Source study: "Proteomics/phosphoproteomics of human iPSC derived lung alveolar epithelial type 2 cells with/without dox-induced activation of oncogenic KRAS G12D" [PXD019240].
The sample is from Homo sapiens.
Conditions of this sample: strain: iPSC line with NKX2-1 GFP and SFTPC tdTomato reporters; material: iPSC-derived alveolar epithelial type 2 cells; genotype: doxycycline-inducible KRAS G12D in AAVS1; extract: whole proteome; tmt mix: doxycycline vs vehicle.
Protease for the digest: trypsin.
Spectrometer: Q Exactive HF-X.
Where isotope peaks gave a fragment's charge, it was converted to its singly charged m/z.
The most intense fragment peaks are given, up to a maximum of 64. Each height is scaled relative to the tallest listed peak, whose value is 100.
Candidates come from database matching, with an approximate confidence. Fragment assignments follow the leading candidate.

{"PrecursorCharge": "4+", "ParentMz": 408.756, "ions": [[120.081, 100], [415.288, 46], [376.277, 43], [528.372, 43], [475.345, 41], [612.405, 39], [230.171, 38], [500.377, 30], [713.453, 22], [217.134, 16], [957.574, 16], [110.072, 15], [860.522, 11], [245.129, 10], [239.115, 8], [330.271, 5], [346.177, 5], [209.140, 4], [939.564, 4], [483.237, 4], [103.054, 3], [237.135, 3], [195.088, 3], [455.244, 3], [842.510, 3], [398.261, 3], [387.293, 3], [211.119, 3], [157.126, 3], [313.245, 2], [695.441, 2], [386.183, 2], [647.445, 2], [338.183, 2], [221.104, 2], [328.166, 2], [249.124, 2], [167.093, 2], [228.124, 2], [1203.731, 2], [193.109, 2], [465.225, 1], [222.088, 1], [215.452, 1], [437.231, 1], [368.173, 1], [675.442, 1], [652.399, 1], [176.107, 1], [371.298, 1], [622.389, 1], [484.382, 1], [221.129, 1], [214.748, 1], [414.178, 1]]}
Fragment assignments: y1+ +K(tmt) at 376.28 | y2+ +V at 475.35 | y3+ +H at 612.41 | y4+ +T at 713.45 | y5+ +F at 860.52 | y6+ +P at 957.57 | b2+ +(tmt)-KG at 415.29 | b3+ +L at 528.37 | b4+ +F at 675.44 | y4-H2O+ at 695.44 | y5-H2O+ at 842.51 | y6-H2O+ at 939.56 | b2-NH3+ at 398.26 | a1+ at 330.27 | a2+ at 387.29 | a3+ at 500.38 | a4+ at 647.45 | int(HV-CO) at 209.14 | int(TH-CO) at 211.12 | int(FP-CO) at 217.13 | int(TH-H2O) at 221.10 | int(FT-CO) at 221.13 | int(HV) at 237.14 | int(TH) at 239.12 | int(FP) at 245.13 | int(FT) at 249.12 | int(PFT-H2O) at 328.17 | int(THV) at 338.18 | int(PFT) at 346.18 | int(FTH-H2O) at 368.17 | int(FTH) at 386.18 | int(PFTH) at 483.24 | imm. H at 110.07 | imm. F at 120.08 | whole tag at 230.17
Candidate peptides:
1. (tmt)-KGLFPFTHVK(tmt) [90%]
2. K(tmt)GLFPFTHVK(tmt) [10%]
Modified residues: a TMT 6/10/11-plex tag on the N-terminus and a TMT 6/10/11-plex tag on K10; Elemental formula: C74[13C]8H128N16[15N]2O16; Intensity explained: 94%; From protein: Crk-like protein (CRKL, P46109); Location: 283-292; Order not fixed by the main ion series: K1-G2